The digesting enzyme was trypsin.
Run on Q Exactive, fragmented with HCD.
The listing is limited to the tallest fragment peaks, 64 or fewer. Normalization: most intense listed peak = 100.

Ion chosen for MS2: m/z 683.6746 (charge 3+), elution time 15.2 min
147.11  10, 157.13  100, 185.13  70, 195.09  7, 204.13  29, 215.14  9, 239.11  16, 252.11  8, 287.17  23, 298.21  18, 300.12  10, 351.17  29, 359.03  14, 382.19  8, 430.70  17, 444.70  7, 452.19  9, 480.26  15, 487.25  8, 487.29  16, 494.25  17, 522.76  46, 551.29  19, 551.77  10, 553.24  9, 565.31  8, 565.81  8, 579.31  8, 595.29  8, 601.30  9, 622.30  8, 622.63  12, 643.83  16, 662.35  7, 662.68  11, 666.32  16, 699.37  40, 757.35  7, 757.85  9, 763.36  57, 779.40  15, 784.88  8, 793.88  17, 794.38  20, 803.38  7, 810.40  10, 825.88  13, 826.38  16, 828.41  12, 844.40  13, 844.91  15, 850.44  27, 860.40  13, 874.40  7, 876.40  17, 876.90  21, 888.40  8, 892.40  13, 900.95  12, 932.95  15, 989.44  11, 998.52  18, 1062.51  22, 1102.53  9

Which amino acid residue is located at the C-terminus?
Lysine, written K.

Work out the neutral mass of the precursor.
The calculation (m/z − 1.00728) × 3 returns 2048.002 Da.

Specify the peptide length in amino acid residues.
19 amino acid residues.

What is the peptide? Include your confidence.
AILTHNEAHGIEPDSLM(ox)GK
Certainty: 99%
Not ruled out: none in contention

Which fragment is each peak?
- y1, 147.11
- a2, 157.13
- b2, 185.13
- internal-HG, 195.09
- y2, 204.13
- internal-LT, 215.14
- internal-TH, 239.11
- internal-HN, 252.11
- y3-CH4SO, 287.17
- b3, 298.21
- internal-PDS, 300.12
- y3, 351.17
- y7++, 382.19
- internal-HNEA, 452.19
- y5-CH4SO, 487.29
- b9++, 494.25
- b10++, 522.76
- y5, 551.29
- b11++, 579.31
- y17+++, 622.30
- y17+++ isotope, 622.63
- b12++, 643.83
- precursor-CH4SO+++, 662.35
- precursor-CH4SO+++ isotope, 662.68
- y6, 666.32
- y7-CH4SO, 699.37
- y14++, 757.35
- y14++ isotope, 757.85
- y7, 763.36
- b7, 779.40
- y15-CH4SO++, 793.88
- y15-CH4SO++ isotope, 794.38
- y15++, 825.88
- y15++ isotope, 826.38
- y8-CH4SO, 828.41
- y16-CH4SO++, 844.40
- y16-CH4SO++ isotope, 844.91
- b8, 850.44
- y8-H2O, 874.40
- y16++, 876.40
- y16++ isotope, 876.90
- y8, 892.40
- y17-CH4SO++, 900.95
- y17++, 932.95
- y10-CH4SO, 998.52
- y10, 1062.51